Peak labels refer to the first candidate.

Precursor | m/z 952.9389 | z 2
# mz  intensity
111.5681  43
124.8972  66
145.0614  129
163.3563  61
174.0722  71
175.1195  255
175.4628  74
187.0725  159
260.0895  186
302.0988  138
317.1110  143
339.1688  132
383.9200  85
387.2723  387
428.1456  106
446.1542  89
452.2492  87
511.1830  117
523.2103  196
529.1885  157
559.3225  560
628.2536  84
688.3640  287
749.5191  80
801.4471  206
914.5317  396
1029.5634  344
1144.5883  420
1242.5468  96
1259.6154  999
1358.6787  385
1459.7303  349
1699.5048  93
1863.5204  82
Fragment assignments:
  1259.6154 y_11
  559.3225 y_5
  1144.5883 y_10
  914.5317 y_8
  387.2723 y_3
  1358.6787 y_12
  1459.7303 y_13
  1029.5634 y_9
  688.3640 y_6
  175.1195 y_1
  801.4471 y_7
  260.0895 b_3
  187.0725 int(GE)
  529.1885 b_6-H2O
  317.1110 b_4
  302.0988 int(DGE)
  145.0614 b_2
  428.1456 b_5-H2O
  446.1542 b_5
  628.2536 b_7-H2O
Best match: SGDGETVDDDLLEGDIVR [99%]
Calculated monoisotopic mass: 1903.8647 Da
Precursor mass error: -0.8 ppm
Neutral mass: 1903.863 Da
Residues whose order the peaks leave open: S1-G2, G14-D15, I16-V17

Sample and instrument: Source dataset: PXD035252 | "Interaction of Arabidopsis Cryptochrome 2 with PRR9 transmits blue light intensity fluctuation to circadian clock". This one is from Arabidopsis thaliana. Sample details: genotype: PRR9:PRR9-GFP transgenic; material: seedlings; treatment: blue light 40 µmol m-2 s-1; time: 5 h blue light from ZT0 (ZT5); medium: MS medium with 3% sucrose; extract: GFP-Trap immunoprecipitation of PRR9-GFP, on-bead trypsin digest. The peptides result from digestion with trypsin. MS/MS on Orbitrap Fusion Lumos, fragmentation by HCD.